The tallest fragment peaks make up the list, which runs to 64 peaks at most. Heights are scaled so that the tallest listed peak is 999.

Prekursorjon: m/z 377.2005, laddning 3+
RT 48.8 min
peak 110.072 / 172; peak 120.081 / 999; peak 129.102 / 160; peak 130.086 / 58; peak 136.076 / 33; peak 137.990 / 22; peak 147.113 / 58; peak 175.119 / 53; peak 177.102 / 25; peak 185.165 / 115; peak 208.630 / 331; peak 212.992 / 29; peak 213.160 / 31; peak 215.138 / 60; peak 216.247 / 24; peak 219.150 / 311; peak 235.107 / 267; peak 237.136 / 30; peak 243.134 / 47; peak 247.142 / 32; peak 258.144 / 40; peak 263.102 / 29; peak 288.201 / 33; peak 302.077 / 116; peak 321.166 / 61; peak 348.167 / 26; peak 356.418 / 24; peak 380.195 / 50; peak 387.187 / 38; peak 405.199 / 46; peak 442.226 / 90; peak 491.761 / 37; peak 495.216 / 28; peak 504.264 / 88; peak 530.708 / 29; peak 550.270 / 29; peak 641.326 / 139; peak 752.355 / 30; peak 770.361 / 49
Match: FVLEHVEEK
Chance of being right: 0.99
Mods: none; Elemental formula: C52H80N12O16; Explained intensity: 70%; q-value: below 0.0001; Order not fixed by the main ion series: none
Fragment ions: F immonium (120.081) | a2 (219.150) | H immonium (110.072) | y1-H2O (129.102) | y5 (641.326) | internal VL-CO (185.165) | y7(2+) (442.226) | y4 (504.264) | y5(2+) (321.166) | internal LE-CO (215.138) | y1-NH3 (130.086) | y1 (147.113) | y6 (770.361) | internal LE (243.134) | y3 (405.199) | y2-H2O (258.144) | y3-H2O (387.187) | y8(2+) (491.761) | b2 (247.142) | internal VL (213.160) | y6-H2O (752.355) | internal EHVE (495.216)

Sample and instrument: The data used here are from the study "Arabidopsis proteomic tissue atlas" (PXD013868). The sample material stems from Arabidopsis thaliana. Conditions of this sample: strain: Columbia-0; genotype: wild type. The protein sample was treated with trypsin for digestion. Instrument and fragmentation method: Q Exactive HF, HCD.